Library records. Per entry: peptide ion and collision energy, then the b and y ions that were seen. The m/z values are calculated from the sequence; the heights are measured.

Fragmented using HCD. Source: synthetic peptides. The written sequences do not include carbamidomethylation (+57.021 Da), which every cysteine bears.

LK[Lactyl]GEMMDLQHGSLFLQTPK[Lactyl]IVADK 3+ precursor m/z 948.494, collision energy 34
147.113 / 33 y1
262.140 / 41 y2
314.207 / 82 b2
333.177 / 50 y3
371.229 / 34 b3
432.245 / 62 y4
500.271 / 11 b4
545.329 / 31 y5
700.321 / 11 b12++
745.445 / 11 y6
842.498 / 100 y7
877.379 / 8 b7
943.546 / 30 y8
1071.604 / 16 y9
1184.688 / 17 y10
1265.638 / 8 y22++
1331.757 / 12 y11
1399.634 / 6 b12
1444.841 / 7 y12
1588.895 / 12 y14
1659.787 / 6 b14
1725.953 / 7 y15

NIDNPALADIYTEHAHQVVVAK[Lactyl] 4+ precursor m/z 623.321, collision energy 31
110.071 / 36 y1++
228.134 / 59 b2
290.171 / 1 y2
308.515 / 1 y8+++
343.161 / 18 b3
358.221 / 1 y6++
389.239 / 9 y3
457.204 / 66 b4
462.269 / 2 y8++
485.253 / 16 y12+++
554.257 / 38 b5
587.376 / 1 y5
595.320 / 19 y10++
622.663 / 1 y16+++
625.294 / 47 b6
645.844 / 44 y11++
646.342 / 64 y17+++
678.693 / 40 y18+++
727.375 / 55 y12++
734.371 / 2 b20+++
738.378 / 7 b7
783.917 / 27 y13++
809.415 / 2 b8
841.431 / 62 y14++
876.949 / 100 y15++
924.442 / 2 b9
933.491 / 33 y16++
969.010 / 12 y17++
1001.984 / 3 b18++
1017.536 / 24 y18++
1037.526 / 3 b10
1189.632 / 1 y10
1200.589 / 1 b11
1290.680 / 5 y11
1453.743 / 1 y12
1865.976 / 1 y16

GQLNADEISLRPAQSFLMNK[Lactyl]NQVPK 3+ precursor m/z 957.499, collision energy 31
147.113 / 8 y1
186.087 / 100 b2
244.166 / 64 y2
299.171 / 16 b3
343.234 / 7 y3
413.214 / 5 b4
450.251 / 2 y7++
471.293 / 5 y4
484.251 / 5 b5
585.336 / 2 y5
599.278 / 2 b6
728.321 / 4 b7
785.452 / 8 y6
837.438 / 2 y14++
841.405 / 2 b8
915.488 / 6 y15++
920.981 / 1 b17++
928.437 / 1 b9
972.030 / 4 y16++
1015.546 / 10 y17++
1030.535 / 7 y8
1072.088 / 6 y18++
1136.609 / 6 y19++
1143.619 / 3 y9
1194.123 / 11 y20++
1197.622 / 4 b11
1200.602 / 1 b21++
1229.642 / 8 y21++
1264.632 / 4 b22++
1286.663 / 11 y22++
1343.205 / 2 y23++
1505.778 / 1 y12
1673.868 / 1 y14
1971.996 / 1 b18

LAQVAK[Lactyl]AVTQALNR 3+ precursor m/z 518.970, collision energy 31
175.119 / 17 y1
185.128 / 25 b2
201.627 / 1 y3++
237.145 / 1 y4++
289.162 / 16 y2
313.187 / 24 b3
342.208 / 27 b6++
351.698 / 10 y6++
377.727 / 7 b7++
401.233 / 1 y7++
402.246 / 35 y3
412.255 / 10 b4
427.261 / 2 b8++
436.751 / 1 y8++
473.283 / 58 y4
477.785 / 2 b9++
483.293 / 22 b5
536.809 / 2 y9++
577.332 / 1 b11++
601.342 / 53 y5
633.874 / 1 b12++
683.409 / 20 b6
685.891 / 1 y12++
690.896 / 1 b13++
702.389 / 100 y6
721.410 / 1 y13++
754.446 / 26 b7
801.458 / 21 y7
853.514 / 5 b8
872.495 / 25 y8
954.562 / 1 b9
1072.611 / 3 y9
1082.620 / 1 b10
1143.648 / 3 y10
1153.658 / 1 b11
1242.716 / 1 y11

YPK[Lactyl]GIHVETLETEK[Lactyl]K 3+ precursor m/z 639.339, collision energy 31
147.113 / 100 y1
231.123 / 2 b3++
261.123 / 2 b2
347.229 / 75 y2
384.706 / 29 b6++
434.240 / 15 b7++
461.239 / 11 b3
498.761 / 22 b8++
549.285 / 21 b9++
577.319 / 45 y4
631.345 / 10 b5
643.335 / 4 y10++
699.877 / 2 y11++
728.388 / 23 y12++
768.404 / 15 b6
819.446 / 12 y6
828.446 / 32 y13++
876.973 / 40 y14++
920.494 / 16 y7
1049.536 / 32 y8
1285.663 / 4 y10

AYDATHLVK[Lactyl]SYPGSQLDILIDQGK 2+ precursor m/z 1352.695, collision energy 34
204.134 / 23 y2
332.193 / 25 y3
447.220 / 72 y4
560.304 / 28 y5
659.278 / 45 b6
673.388 / 41 y6
772.362 / 100 b7
871.431 / 52 b8
1071.547 / 41 b9
1321.642 / 40 b11

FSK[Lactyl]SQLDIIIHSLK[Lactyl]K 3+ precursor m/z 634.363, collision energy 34
147.113 / 33 y1
235.108 / 36 b2
342.706 / 32 y5++
347.229 / 40 y2
399.248 / 7 y6++
435.224 / 18 b3
455.790 / 12 y7++
460.313 / 19 y3
512.332 / 14 y8++
522.256 / 8 b4
547.345 / 83 y4
569.845 / 14 y9++
626.387 / 23 y10++
650.314 / 7 b5
684.404 / 100 y5
733.932 / 34 y12++
797.488 / 84 y6
833.991 / 16 y13++
877.507 / 12 y14++
878.425 / 18 b7
910.572 / 58 y7
991.509 / 6 b8
1023.656 / 27 y8
1138.683 / 57 y9
1251.767 / 42 y10
1466.858 / 16 y12

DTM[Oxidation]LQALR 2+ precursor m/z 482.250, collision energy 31
175.119 / 47 y1
217.082 / 23 b2
288.203 / 26 y2
300.695 / 1 y5++
359.240 / 54 y3
364.117 / 25 b3
374.213 / 13 y6++
424.737 / 5 y7++
477.201 / 8 b4
487.299 / 80 y4
600.383 / 100 y5
676.297 / 4 b6
747.418 / 31 y6
789.381 / 3 b7

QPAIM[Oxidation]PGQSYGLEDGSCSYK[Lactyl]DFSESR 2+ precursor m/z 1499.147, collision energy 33
175.119 / 35 y1
262.151 / 43 y2
297.156 / 31 b3
391.194 / 21 y3
478.226 / 36 y4
625.294 / 100 y5
740.321 / 46 y6
940.437 / 36 y7

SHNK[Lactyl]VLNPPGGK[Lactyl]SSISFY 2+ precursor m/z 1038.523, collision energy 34
182.081 / 8 y1
225.098 / 25 b2
329.150 / 18 y2
339.141 / 15 b3
416.182 / 5 y3
539.257 / 63 b4
587.304 / 2 b11++
638.326 / 58 b5
687.362 / 4 b12++
751.410 / 46 b6
865.453 / 100 b7
962.505 / 11 b8
1114.542 / 8 y10
1116.580 / 3 b10
1211.594 / 70 y11